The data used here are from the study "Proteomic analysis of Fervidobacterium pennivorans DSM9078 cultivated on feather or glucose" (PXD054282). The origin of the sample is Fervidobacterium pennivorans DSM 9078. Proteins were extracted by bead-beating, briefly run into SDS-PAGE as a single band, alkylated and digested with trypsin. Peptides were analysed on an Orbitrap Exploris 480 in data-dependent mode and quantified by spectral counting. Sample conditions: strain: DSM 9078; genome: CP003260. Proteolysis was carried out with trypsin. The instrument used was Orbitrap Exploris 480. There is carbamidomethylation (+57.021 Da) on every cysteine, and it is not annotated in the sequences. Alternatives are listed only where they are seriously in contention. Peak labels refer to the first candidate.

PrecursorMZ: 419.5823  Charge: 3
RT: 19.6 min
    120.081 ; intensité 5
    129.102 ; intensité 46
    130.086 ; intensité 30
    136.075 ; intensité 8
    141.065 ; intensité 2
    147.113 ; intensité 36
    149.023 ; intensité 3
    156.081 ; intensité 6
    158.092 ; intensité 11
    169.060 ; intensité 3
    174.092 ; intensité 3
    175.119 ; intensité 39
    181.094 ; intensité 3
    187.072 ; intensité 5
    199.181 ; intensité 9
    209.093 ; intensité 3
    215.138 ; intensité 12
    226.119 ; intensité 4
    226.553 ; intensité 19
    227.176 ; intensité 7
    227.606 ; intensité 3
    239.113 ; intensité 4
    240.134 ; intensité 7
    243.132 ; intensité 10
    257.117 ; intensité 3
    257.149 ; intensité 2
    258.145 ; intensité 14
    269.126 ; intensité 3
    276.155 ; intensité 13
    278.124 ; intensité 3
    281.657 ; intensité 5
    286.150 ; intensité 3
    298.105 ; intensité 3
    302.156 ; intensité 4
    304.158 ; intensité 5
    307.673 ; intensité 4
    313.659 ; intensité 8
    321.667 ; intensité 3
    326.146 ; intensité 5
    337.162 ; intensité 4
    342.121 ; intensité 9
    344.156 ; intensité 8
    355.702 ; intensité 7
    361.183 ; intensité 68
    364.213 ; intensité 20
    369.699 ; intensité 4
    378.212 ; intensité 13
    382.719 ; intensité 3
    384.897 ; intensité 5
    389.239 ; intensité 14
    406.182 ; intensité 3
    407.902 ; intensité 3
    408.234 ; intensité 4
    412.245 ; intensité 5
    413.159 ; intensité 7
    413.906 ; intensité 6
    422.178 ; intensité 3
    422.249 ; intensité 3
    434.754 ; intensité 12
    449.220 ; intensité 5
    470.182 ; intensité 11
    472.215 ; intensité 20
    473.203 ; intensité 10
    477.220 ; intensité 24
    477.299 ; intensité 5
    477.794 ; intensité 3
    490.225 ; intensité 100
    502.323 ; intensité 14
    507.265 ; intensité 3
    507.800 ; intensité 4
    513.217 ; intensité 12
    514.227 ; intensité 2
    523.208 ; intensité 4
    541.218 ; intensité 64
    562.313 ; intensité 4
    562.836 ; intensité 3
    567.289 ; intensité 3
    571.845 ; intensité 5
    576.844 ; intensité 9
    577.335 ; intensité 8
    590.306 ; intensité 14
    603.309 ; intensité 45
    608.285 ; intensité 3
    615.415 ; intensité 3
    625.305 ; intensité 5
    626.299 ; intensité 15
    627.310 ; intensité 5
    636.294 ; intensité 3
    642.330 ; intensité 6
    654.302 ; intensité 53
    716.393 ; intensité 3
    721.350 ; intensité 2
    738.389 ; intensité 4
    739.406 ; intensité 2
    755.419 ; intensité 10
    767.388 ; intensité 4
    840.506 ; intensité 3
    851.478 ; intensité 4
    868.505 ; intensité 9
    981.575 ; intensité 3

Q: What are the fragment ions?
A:
147.113	y1
276.155	y2
389.239	y3
502.323	y4
615.415	y5
507.800	y8^2
571.845	y9^2
257.149	b4^2
642.330	b5
321.667	b5^2
755.419	b6
378.212	b6^2
868.505	b7
434.754	b7^2
981.575	b8
129.102	y1-H2O
130.086	y1-NH3
258.145	y2-H2O
364.213	y6-NH3^2
562.836	y9-H2O^2
226.119	b2-NH3
625.305	b5-NH3
738.389	b6-NH3
369.699	b6-NH3^2
851.478	b7-NH3
840.506	a7
413.906	prec-NH3^3

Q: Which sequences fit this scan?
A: NKRNELILEK
Estimated confidence: 0.99
Close rivals: none
Further peaks fit a co-eluting peptide: M[+15.9949]GHAGAIIEGER, charge 3, m/z 419.54; its peaks: y1 175.119, b3 342.121, y3 361.183, b4 413.159, b5 470.182, y4 490.225, b6 541.218, y5 603.309, b7 654.302, y6 716.393, b8 767.388